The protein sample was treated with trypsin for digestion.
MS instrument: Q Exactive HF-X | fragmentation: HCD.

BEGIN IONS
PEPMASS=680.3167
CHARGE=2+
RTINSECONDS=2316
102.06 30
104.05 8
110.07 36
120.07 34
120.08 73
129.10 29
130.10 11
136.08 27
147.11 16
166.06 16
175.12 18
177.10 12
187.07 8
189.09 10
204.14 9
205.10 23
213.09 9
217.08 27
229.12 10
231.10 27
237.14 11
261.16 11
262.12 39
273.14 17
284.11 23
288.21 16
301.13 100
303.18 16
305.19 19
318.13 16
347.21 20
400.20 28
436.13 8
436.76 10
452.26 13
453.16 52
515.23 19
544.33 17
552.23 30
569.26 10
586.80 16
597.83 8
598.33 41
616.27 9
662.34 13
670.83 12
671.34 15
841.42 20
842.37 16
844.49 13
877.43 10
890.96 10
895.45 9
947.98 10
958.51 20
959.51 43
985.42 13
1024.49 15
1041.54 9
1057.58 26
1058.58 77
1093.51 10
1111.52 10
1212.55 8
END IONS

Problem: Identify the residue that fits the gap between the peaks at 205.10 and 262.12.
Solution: They sit 57.02 apart, and that matches glycine (G) (residue mass 57.02).

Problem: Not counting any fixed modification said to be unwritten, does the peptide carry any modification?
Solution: No.

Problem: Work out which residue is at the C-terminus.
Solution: T, threonine.

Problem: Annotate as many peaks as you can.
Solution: y1 +T at 120.07; y8 at 985.42; y11 +GGL at 1212.55; b2 +FG at 205.10; b3 +G at 262.12; b8 at 895.45; b9 +E at 1024.49; b10 +S at 1111.52; y1-H2O at 102.06; y2-H2O at 231.10; y3-H2O at 318.13; b8-H2O at 877.43; b10-H2O at 1093.51; a2 at 177.10; immonium F at 120.08; immonium Y at 136.08

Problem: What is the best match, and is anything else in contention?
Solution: FGGLNDKYESET (firm)

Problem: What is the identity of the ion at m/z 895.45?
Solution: The m/z 895.45 peak is b8, meaning the first 8 residues (FGGLNDKY), charge 1+.

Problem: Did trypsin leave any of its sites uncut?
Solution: 1 in total, after K7.

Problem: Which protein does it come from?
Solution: Isoprenyl transferase (KII88_07395, A0AB35G095, Leuconostoc gelidum), residues 248 to 259; it is shared, with other genes numbering 2.